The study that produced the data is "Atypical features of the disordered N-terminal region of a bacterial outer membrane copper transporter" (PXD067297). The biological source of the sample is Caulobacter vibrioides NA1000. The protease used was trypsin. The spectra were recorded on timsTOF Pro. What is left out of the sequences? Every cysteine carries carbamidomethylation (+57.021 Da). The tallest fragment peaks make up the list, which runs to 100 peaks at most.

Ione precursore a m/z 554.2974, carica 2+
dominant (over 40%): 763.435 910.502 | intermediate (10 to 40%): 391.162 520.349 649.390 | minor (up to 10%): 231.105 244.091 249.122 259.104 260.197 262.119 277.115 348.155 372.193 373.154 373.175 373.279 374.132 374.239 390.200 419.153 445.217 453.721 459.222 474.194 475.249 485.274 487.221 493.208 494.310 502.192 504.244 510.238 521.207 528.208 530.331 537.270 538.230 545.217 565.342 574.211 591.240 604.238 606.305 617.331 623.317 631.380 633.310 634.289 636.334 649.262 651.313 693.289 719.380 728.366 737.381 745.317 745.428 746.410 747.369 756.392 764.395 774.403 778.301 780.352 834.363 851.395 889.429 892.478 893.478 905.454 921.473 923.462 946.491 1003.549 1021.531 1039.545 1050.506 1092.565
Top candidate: AIWTVFNEK
Conf.: 90%
Alternative assignments: -
Modifications: none; Elemental formula: C53H78N12O14; Cleavages seen: 5 of 8; Protein: Exopolyphosphatase (ppx1, A0A0H3C928); Protein's organism: Caulobacter vibrioides; Residues the ladder does not order: A1-I2, N7-K9
Assignments:
390.200 → y3
537.270 → y4
636.334 → y5
737.381 → y6
923.462 → y7
372.193 → y3-H2O
373.175 → y3-NH3
719.380 → y6-H2O
905.454 → y7-H2O
453.721 → y7-NH3^2